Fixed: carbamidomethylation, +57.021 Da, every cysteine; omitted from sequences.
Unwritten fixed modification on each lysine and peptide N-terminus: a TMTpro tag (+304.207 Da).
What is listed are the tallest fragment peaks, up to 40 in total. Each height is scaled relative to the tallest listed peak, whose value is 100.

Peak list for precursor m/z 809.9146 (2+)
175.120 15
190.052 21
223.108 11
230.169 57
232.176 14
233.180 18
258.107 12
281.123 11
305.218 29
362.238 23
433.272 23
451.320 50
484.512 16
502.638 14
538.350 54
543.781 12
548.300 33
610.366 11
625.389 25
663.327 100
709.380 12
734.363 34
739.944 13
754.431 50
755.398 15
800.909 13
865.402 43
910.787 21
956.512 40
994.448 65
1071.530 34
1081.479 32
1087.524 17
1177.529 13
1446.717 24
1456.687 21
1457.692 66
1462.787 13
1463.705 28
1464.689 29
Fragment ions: 451.320 -> y1 +K; 538.350 -> y2 +S; 625.389 -> y3 +S; 754.431 -> y4 +E; 956.512 -> y6 +AM; 1071.530 -> y7 +D; 362.238 -> b1 +G; 433.272 -> b2 +A; 548.300 -> b3 +D; 663.327 -> b4 +D; 734.363 -> b5 +A; 865.402 -> b6 +M; 994.448 -> b7 +E; 1081.479 -> b8 +S; 800.909 -> precursor-H2O(2+)
Assignment: GADDAMESSK
ID confidence: almost certain, 99%
Not ruled out: n/a
Calculated mass: 1617.8165 Da
Precursor error: -1.2 ppm
Explained intensity: 55%
Protein match: Atlastin-3 (ATL3, Q6DD88)
Position in protein: 14-23
Species: Homo sapiens
Stretches of unproven order: none

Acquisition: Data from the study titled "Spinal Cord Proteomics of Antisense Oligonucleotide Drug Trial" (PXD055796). The origin of the sample is Homo sapiens. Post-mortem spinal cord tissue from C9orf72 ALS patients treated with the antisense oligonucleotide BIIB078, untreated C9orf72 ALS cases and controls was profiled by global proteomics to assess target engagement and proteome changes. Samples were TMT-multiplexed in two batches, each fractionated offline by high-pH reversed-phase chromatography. Conditions of this sample: run type: fraction series; material: spinal cord tissue; extract: high-pH reversed-phase peptide fraction; fraction: 43. The protein sample was treated with trypsin for digestion. Instrument and fragmentation method: Orbitrap Astral, HCD.